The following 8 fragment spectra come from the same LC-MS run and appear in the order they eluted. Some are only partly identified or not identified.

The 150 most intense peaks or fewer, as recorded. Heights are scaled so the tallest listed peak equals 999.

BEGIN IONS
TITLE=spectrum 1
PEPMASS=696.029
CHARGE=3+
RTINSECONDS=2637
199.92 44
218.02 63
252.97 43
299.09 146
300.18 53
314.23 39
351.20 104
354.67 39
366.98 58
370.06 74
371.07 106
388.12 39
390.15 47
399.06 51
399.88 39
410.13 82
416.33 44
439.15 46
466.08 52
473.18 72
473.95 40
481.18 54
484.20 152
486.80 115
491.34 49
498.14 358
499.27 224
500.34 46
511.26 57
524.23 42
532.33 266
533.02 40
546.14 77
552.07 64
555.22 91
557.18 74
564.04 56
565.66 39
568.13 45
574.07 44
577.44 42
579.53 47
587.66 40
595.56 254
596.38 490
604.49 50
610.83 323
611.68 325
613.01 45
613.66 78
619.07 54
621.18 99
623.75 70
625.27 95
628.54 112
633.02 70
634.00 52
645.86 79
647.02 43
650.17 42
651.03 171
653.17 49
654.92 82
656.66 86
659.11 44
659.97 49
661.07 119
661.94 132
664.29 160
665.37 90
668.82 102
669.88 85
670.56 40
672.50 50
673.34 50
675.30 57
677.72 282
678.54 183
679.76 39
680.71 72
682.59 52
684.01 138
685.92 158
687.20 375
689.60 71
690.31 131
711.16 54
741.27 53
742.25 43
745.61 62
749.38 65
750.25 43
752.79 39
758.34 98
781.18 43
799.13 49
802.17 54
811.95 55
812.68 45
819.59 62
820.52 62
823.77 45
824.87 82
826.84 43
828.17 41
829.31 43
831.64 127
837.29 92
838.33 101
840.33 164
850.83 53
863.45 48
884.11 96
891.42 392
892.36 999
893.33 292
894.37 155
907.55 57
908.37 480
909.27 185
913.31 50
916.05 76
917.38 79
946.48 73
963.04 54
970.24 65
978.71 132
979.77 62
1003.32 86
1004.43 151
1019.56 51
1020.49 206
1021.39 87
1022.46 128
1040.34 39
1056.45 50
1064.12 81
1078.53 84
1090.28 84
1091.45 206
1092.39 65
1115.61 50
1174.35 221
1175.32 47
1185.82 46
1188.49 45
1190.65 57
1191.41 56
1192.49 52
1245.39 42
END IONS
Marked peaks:
- 596.38: y11++
- 651.03: y6
- 840.33: y16++
- 1078.53: y10
Proposed peptide: YKDMGTVVLGKLESGSIC[Carbamidomethyl]K isolated at M+1
Confidence: almost certain, 99%
Formula: C90H153N23O29S2
Calculated monoisotopic mass: 2084.0646 Da
Share of listed intensity explained: 6%

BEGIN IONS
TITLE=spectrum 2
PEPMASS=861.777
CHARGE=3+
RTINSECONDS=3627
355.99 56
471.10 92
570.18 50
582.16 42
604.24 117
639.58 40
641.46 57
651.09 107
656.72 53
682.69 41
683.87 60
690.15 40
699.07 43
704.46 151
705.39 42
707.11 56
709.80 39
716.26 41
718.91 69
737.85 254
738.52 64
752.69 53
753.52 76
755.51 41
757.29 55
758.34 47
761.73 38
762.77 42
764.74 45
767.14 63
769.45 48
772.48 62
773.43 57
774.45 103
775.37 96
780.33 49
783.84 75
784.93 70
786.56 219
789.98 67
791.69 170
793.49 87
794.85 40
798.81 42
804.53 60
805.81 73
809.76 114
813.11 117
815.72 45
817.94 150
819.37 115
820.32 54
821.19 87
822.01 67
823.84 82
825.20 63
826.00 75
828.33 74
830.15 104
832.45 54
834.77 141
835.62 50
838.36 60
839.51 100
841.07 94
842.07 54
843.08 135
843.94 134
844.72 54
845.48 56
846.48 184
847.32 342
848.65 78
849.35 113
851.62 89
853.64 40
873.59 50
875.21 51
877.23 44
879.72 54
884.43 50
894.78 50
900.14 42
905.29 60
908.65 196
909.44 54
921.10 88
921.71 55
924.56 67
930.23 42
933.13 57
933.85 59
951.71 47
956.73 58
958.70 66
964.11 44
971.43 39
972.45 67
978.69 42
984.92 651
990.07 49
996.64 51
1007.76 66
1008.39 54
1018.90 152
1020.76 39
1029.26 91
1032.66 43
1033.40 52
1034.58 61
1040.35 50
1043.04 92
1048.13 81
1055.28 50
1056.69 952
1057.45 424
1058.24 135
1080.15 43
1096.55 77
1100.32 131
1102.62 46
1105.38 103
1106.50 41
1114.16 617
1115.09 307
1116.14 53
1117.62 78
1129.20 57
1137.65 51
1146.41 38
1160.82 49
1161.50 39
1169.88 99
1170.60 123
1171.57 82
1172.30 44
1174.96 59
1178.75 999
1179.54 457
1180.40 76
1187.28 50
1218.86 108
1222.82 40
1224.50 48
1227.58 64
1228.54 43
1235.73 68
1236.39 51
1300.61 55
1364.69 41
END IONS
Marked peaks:
- 471.10: b4
- 604.24: y6
- 651.09: y14++
- 774.45: y8
- 823.84: y25+++
- 846.48: b17-H2O++
- 873.59: y9
- 908.65: y19++
- 1018.90: b21++
- 1056.69: y22++
- 1114.16: y23++
- 1178.75: y24++
Proposed peptide: IIEDPAQSSGFHPSGSVVAVGTLTGR isolated at M+1
Confidence: more likely than not, 75%
Also possible: IIEDPAQ[Deamidated]SSGFHPSGSVVAVGTLTGR (less likely, 10%)

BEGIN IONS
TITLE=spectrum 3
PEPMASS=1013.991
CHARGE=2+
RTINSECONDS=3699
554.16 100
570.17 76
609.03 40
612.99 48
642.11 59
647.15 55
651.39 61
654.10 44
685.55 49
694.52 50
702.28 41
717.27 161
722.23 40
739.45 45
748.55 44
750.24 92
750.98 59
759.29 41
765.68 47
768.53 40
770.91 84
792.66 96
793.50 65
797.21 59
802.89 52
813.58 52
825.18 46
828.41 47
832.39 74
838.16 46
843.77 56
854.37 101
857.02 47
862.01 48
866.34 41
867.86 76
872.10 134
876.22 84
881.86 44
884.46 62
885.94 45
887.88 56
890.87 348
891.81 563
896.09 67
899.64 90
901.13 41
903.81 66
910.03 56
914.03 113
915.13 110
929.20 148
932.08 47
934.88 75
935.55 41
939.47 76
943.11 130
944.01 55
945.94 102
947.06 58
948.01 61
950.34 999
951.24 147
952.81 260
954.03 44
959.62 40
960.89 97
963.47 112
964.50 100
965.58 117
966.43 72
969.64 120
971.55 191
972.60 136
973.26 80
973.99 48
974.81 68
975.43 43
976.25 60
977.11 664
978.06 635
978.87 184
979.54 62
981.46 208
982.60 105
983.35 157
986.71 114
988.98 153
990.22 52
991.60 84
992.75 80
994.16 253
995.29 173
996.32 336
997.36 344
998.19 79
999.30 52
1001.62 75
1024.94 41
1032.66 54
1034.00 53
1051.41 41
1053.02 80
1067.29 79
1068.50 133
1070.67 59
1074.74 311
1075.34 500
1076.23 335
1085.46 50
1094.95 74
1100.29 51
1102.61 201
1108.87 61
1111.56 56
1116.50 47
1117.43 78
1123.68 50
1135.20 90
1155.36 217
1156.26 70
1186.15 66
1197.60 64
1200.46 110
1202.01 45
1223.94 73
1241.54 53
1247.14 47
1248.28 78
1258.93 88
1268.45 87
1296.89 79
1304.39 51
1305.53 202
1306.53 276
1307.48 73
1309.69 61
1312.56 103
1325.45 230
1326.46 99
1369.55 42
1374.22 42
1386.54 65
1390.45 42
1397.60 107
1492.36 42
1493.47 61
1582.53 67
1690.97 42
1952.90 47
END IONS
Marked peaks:
- 554.16: y4
- 702.28: b7
- 759.29: b8
- 854.37: b9-H2O
- 872.10: b9
- 891.81: y18++
- 997.36: y9
- 998.19: y9 iso1
- 1051.41: y10-NH3
- 1068.50: y10
- 1155.36: y11
- 1156.26: y11 iso1
- 1268.45: y12
- 1325.45: y13
- 1326.46: y13 iso1
- 1369.55: b15-NH3
- 1386.54: b15
- 1582.53: y16
Proposed peptide: IMAEN[Deamidated]AAGISAPSATSPFYK
Confidence: more likely than not, 70%
Also possible: other (less likely, 30%)

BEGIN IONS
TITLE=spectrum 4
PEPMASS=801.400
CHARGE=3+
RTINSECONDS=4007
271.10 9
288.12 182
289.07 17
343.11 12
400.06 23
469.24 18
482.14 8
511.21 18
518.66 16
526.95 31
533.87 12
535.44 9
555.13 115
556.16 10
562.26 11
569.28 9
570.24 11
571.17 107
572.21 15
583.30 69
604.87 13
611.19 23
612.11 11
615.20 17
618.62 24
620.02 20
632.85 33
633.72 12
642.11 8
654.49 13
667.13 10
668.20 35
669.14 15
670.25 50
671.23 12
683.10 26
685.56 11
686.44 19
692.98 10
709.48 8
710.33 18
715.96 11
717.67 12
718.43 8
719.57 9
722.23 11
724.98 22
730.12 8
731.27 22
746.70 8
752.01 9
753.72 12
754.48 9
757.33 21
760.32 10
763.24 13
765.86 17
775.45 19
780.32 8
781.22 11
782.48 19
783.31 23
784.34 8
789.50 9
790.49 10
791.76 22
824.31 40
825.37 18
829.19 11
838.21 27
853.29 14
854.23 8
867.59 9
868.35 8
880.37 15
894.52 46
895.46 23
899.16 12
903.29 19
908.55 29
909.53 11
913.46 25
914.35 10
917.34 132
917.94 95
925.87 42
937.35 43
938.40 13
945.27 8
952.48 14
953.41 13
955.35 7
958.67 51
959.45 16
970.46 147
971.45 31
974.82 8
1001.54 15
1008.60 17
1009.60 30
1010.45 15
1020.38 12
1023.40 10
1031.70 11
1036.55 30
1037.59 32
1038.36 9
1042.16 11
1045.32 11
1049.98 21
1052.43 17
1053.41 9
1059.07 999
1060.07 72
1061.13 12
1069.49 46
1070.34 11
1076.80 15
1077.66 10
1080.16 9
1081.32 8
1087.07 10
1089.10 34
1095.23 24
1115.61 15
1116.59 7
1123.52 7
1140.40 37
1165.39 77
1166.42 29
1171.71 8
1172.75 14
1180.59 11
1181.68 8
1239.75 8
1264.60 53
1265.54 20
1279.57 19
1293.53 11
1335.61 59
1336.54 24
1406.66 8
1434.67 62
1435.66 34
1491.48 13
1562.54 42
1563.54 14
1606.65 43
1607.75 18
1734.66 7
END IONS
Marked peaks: no assignments
Proposed peptide: none found

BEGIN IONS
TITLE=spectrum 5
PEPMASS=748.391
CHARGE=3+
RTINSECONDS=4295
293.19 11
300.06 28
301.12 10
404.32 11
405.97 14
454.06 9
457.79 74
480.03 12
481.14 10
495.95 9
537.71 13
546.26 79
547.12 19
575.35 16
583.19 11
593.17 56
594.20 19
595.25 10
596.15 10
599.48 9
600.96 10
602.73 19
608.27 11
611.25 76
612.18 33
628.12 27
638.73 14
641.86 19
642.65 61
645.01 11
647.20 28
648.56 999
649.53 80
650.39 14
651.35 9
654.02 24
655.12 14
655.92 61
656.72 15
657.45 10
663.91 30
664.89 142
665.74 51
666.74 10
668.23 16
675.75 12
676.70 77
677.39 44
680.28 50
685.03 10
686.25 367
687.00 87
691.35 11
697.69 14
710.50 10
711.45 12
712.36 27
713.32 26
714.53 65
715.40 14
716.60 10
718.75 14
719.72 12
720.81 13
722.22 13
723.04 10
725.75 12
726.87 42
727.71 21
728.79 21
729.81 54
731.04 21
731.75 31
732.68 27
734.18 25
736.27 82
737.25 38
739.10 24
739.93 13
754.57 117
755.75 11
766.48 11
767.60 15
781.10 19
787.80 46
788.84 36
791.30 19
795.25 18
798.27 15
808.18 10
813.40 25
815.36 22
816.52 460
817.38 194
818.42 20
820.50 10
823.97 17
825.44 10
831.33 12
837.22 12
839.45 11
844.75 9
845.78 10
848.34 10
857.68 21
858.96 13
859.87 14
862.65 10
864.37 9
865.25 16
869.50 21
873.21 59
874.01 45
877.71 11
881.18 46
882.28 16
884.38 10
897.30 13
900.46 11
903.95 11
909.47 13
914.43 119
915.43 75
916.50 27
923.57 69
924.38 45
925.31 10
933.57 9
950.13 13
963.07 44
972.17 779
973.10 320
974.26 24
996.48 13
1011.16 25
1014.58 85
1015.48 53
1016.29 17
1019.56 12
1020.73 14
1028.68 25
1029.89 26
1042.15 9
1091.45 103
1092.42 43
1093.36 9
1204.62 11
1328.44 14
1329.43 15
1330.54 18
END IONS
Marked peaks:
- 300.06: b3
- 611.25: b6
- 612.18: b6 iso1
- 648.56: y18+++
- 663.91: y12++
- 664.89: b12++
- 686.25: y19+++
- 714.53: y13++
- 787.80: y14++
- 815.36: b8
- 816.52: y15++
- 869.50: b16++
- 914.43: y9
- 915.43: y9 iso1
- 923.57: y17++
- 972.17: y18++
- 1028.68: y19++
Proposed peptide: ADLPTLGFTHFQPAQLTTVGK isolated at M+1
Confidence: highly likely, 90%
Formula: C103H160N26O30
Calculated monoisotopic mass: 2241.1794 Da
Share of listed intensity explained: 48%

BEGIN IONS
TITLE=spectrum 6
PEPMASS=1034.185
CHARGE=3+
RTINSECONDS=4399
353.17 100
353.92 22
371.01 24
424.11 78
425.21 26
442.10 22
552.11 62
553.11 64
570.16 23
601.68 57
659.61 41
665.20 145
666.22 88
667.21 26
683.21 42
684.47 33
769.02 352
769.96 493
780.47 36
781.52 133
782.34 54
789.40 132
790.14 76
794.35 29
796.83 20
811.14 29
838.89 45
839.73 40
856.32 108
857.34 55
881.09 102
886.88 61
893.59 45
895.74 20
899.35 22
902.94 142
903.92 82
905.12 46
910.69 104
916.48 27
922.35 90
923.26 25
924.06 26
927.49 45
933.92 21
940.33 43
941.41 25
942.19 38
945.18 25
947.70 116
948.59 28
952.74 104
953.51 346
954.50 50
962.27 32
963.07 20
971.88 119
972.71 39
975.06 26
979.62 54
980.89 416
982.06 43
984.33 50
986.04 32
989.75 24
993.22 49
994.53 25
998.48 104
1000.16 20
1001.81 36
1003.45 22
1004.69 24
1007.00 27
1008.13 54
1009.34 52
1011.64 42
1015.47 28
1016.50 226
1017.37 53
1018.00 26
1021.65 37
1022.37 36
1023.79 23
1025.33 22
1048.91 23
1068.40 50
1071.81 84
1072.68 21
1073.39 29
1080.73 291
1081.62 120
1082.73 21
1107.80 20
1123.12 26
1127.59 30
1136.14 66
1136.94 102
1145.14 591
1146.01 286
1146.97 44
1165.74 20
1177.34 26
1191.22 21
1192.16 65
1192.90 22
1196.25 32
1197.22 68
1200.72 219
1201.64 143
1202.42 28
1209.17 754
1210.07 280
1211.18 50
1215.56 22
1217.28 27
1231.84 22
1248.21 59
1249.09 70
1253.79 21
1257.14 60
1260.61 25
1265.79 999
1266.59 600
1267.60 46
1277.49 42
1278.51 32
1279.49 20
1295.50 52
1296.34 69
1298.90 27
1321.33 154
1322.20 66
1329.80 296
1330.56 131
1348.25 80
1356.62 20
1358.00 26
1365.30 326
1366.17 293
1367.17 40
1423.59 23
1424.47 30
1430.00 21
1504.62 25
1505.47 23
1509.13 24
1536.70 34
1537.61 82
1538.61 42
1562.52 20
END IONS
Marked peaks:
- 353.17: b3-H2O
- 789.40: y14++
- 856.32: y8
- 857.34: y8 iso1
- 902.94: y16++
- 910.69: y24+++
- 922.35: b8-H2O
- 923.26: b8-H2O iso1
- 952.74: y17++
- 953.51: y25+++
- 1016.50: y18++
- 1071.81: y10 or y19-H2O++
- 1080.73: y19++
- 1145.14: y20++
- 1209.17: y21++
- 1265.79: y22++
- 1329.80: y23++
- 1365.30: y24++
Proposed peptide: ELQAQLQEQQVQVEMDMSKPDLTAALR isolated at M+1
Confidence: highly likely, 90%
Formula: C130H219N37O46S2
Calculated monoisotopic mass: 3098.5376 Da
Share of listed intensity explained: 36%

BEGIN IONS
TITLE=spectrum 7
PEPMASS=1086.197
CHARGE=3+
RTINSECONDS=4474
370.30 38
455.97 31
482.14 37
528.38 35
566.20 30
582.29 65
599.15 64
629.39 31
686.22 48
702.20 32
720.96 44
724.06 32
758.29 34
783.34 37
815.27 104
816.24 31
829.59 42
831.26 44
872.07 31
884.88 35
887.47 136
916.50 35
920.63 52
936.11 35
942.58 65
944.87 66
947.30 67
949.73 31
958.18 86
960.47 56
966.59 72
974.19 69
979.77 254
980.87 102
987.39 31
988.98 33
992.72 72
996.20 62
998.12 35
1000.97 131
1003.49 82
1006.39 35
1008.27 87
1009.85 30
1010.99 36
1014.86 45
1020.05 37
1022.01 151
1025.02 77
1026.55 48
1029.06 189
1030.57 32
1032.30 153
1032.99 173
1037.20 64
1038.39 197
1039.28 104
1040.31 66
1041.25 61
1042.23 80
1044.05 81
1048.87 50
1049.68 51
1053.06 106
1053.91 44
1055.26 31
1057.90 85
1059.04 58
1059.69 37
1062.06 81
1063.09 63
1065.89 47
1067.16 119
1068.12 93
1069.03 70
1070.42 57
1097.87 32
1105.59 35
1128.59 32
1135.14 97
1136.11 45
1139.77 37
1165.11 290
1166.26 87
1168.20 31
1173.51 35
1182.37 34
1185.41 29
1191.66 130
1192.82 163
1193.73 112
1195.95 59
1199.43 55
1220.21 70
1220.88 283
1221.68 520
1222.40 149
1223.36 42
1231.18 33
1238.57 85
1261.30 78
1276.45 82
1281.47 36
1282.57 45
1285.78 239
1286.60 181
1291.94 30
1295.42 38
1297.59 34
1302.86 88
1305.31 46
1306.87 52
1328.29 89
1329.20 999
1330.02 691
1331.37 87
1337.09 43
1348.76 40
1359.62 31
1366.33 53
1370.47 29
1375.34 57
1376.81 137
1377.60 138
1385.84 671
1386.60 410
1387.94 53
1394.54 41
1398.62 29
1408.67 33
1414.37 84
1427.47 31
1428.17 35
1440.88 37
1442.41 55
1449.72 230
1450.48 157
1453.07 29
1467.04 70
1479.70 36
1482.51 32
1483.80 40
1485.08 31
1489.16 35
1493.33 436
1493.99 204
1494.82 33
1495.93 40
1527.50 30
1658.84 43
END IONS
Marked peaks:
- 815.27: b8
- 816.24: b8 iso1
- 887.47: y16++
- 979.77: y18++
- 987.39: b10
- 1029.06: y19++
- 1135.14: y21++
- 1192.82: y22++
- 1285.78: y24++
- 1329.20: y25++
- 1376.81: y26-H2O++
- 1385.84: y26++
- 1449.72: y27++
- 1493.33: y28++
- 1658.84: y15
Proposed peptide: AAQSQLSQ[Deamidated]GDLVVAIDGVNTDTMTHLEAQNK isolated at M+1
Confidence: more likely than not, 80%
Also possible: other (less likely, 20%)

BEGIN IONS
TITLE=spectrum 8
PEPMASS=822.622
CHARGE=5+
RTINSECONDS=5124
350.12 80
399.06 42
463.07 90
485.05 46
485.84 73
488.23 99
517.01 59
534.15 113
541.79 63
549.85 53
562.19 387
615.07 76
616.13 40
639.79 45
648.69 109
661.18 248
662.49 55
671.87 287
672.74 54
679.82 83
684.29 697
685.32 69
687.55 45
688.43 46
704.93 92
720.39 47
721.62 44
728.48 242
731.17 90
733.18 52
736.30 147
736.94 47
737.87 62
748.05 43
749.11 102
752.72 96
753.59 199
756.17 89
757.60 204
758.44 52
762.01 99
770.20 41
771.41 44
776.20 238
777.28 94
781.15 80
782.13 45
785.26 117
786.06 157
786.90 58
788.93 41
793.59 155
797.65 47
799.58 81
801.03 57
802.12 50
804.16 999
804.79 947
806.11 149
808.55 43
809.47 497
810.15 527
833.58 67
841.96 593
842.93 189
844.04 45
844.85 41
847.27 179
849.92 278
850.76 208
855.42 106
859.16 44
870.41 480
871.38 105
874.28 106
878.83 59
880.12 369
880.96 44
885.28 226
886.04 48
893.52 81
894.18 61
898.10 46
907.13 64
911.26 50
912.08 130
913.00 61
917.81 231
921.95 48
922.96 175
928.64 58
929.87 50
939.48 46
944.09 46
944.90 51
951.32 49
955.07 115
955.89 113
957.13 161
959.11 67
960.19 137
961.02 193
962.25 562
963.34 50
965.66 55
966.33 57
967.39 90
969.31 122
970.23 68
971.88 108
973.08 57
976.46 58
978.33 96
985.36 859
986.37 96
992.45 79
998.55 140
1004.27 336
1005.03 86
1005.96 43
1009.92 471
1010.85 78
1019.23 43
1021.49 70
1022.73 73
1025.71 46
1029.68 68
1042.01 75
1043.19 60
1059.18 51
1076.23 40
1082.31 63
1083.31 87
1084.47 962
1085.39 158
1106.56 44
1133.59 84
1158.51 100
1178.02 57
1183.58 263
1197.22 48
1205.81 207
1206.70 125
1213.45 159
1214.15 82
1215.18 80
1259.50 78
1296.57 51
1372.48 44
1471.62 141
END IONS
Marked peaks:
- 679.82: b12++
- 736.30: b13++
- 770.20: b7
- 793.59: b14++
- 804.16: y21+++
- 841.96: y22+++
- 849.92: b15++
- 880.12: y23+++
- 917.81: y24+++
- 969.31: b9
- 970.23: b9 iso1
- 1009.92: y26+++
- 1084.47: y9
- 1085.39: y9 iso1
- 1106.56: y19++
- 1205.81: y21++
- 1471.62: b13
Proposed peptide: HLEGMSDQAIM[Oxidation]ELNLPTGIPIVYELDQNLKPTKPMR isolated at M+1
Confidence: less likely, 25%
Also possible: HLEGMSDQAIM[Oxidation]ELNLPTGIPIVYELDQN[Deamidated]LKPTKPMR (less likely, 5%); HLEGM[Oxidation]SDQAIMELN[Deamidated]LPTGIPIVYELDQNLKPTKPMR (less likely, 5%); other (more likely than not, 65%)

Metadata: enzyme=trypsin. The fragments were produced by CID. MS2 resolution: low (0.5 m/z tolerance).